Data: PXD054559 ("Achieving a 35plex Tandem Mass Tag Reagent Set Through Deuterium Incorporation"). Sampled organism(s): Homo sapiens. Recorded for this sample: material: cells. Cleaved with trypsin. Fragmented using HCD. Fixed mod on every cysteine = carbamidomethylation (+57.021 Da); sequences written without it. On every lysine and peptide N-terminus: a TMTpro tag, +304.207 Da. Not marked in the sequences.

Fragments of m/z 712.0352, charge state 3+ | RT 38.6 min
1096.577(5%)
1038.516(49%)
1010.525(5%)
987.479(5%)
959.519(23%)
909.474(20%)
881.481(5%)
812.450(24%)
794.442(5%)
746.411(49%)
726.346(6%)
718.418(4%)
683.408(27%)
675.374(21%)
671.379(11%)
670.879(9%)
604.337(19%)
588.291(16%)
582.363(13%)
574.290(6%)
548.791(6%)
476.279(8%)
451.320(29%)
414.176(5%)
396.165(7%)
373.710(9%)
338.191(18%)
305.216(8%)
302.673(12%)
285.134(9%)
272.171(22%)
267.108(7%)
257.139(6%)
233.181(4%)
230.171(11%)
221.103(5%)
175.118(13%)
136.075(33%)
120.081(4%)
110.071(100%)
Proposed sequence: GNQAAYEHFETMK (high)
Modifications: only the fixed ones | Precursor error: +1.3 ppm | Explained intensity: 80% | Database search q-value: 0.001 | Protein: Vinculin (VCL, P18206) | Residues: 687-699 | Organism: Homo sapiens | Observed mass: 2133.084 Da | Termini: one end was not made by the enzyme | Residues whose order the peaks leave open: G1-N2
Peak assignments:
110.071 H immonium
1038.516 b7
746.411 b5
136.075 Y immonium
451.320 y1
683.408 y3
812.450 y4
959.519 y5
675.374 b4
909.474 b6
604.337 b3
588.291 b8^2
582.363 y2
285.134 HF internal
476.279 b2
305.216 whole tag
267.108 EH internal
396.165 EHF-H2O internal
726.346 b10^2
257.139 HF-CO internal
548.791 y6^2
1010.525 a7
414.176 EHF internal
1096.577 y6
794.442 y4-H2O
881.481 a6
120.081 F immonium
718.418 a5